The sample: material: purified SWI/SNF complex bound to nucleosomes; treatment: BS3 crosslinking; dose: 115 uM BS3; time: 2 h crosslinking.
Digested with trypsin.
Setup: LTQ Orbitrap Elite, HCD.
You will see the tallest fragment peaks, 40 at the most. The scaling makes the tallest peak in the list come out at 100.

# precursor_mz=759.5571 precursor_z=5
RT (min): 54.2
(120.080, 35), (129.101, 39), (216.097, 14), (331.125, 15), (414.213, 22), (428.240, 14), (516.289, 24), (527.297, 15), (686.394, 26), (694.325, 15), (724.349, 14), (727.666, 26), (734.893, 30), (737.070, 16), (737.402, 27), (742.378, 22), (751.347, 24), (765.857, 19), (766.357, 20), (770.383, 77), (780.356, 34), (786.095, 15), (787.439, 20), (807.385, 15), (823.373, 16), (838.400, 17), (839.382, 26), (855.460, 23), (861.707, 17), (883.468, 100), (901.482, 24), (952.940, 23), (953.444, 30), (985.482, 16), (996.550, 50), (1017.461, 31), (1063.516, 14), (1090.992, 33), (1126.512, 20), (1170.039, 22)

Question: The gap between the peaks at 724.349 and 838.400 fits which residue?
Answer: They sit 114.051 apart, and that matches asparagine (N) (residue mass 114.043).

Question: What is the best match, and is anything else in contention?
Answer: YIHLNELLTNDESAFENLM(ox)GNRNNHNSNTSTSK
Assignment confidence: 99%

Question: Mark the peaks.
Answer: [(120.080, "imm F"), (129.101, "y1-H2O"), (216.097, "int. TN"), (331.125, "int. TND"), (414.213, "b3"), (527.297, "b4"), (724.349, "y7"), (727.666, "y19^3+"), (751.347, "y20^3+"), (765.857, "y14^2+"), (766.357, "y14^2+ isotope"), (770.383, "b6"), (780.356, "y21^3+"), (807.385, "b14^2+"), (823.373, "y22^3+"), (838.400, "y8"), (839.382, "y15^2+"), (861.707, "y23^3+"), (883.468, "b7"), (952.940, "y17^2+"), (953.444, "y17^2+ isotope"), (996.550, "b8"), (1017.461, "y18^2+"), (1090.992, "y19^2+"), (1126.512, "y20^2+"), (1170.039, "y21^2+")]